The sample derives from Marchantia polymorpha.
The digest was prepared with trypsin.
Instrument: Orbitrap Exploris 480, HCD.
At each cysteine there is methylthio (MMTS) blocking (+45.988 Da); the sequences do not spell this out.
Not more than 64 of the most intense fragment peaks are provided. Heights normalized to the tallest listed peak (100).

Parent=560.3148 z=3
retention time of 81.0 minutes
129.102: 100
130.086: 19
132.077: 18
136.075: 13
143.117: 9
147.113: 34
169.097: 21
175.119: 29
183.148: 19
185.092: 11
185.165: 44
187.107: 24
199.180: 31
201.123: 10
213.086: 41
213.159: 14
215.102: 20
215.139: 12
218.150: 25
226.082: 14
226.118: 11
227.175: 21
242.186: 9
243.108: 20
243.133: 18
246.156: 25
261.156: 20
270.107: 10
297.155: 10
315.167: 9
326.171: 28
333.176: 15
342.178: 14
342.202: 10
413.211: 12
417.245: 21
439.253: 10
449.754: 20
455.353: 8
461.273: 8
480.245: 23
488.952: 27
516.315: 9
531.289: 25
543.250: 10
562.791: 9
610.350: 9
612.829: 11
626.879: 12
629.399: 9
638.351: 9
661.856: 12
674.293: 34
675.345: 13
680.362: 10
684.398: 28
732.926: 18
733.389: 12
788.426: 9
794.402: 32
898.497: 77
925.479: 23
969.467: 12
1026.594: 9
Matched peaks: {"y1": 147.113, "y2": 261.156, "y4": 417.245, "y5": 516.315, "y6": 629.399, "y9": 898.497, "y9++": 449.754, "y10": 1026.594, "y12++": 626.879, "y13++": 684.398, "y14++": 732.926, "y14+++": 488.952, "b2": 215.102, "y1-H2O": 129.102, "y1-NH3": 130.086, "a2": 187.107, "int PGD": 270.107, "int PDI": 326.171, "int DIL": 342.202, "int PDIL": 439.253}
Best hit: VDPDILKPGDLVGVNK
Estimated probability: 0.99
Chemical formula: C75H127N19O24 | Monoisotopic mass: 1677.9301 Da | Error: -4.5 ppm | Explained intensity: 40% | Bonds covered: 10 of 15 | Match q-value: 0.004 | Cleavage: one end was not made by the enzyme | Order not fixed by the main ion series: V1-D2, P8-D10, G13-V14